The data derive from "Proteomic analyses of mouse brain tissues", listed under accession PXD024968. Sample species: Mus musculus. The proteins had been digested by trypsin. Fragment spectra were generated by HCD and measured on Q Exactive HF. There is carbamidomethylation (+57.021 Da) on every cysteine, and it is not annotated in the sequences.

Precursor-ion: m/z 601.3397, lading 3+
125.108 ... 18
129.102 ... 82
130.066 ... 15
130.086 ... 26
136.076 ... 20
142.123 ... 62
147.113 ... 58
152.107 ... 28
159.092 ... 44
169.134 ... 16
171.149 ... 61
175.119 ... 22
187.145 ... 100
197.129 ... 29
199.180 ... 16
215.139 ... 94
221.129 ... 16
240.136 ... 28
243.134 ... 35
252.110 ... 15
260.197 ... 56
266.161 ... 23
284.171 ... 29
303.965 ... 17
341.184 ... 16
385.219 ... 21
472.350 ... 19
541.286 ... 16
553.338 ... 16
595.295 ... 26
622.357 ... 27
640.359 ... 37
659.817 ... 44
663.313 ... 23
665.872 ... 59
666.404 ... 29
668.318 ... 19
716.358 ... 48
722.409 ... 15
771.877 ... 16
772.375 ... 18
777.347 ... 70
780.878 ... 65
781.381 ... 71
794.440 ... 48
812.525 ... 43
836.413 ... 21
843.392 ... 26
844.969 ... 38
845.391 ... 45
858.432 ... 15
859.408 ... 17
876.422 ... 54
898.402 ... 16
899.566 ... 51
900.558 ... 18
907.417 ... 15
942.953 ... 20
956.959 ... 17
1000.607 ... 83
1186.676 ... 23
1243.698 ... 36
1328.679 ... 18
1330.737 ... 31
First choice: LTGSLSGWTSPKDVILK [0.99]
Theoretical neutral mass: 1800.9985 Da
Precursor error: -0.7 ppm
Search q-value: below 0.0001
Protein's organism: Mus musculus
Observed mass: 1800.997 Da
Residues the ladder does not order: G3-S4, P11-D13
Peak annotations: y1-H2O (129.10) | y1-NH3 (130.09) | y1 (147.11) | Imm-W (159.09) | y3^2 (187.15) | b2-H2O (197.13) | b2 (215.14) | y2 (260.20) | b4-H2O (341.18) | y4 (472.35) | int PKDVI (553.34) | y11^2 (622.36) | y12^2 (665.87) | y13^2 (722.41) | y15^2 (794.44) | y7 (812.53) | y16^2 (844.97) | y8 (899.57) | y9 (1000.61) | y10 (1186.68) | y11 (1243.70) | y12 (1330.74)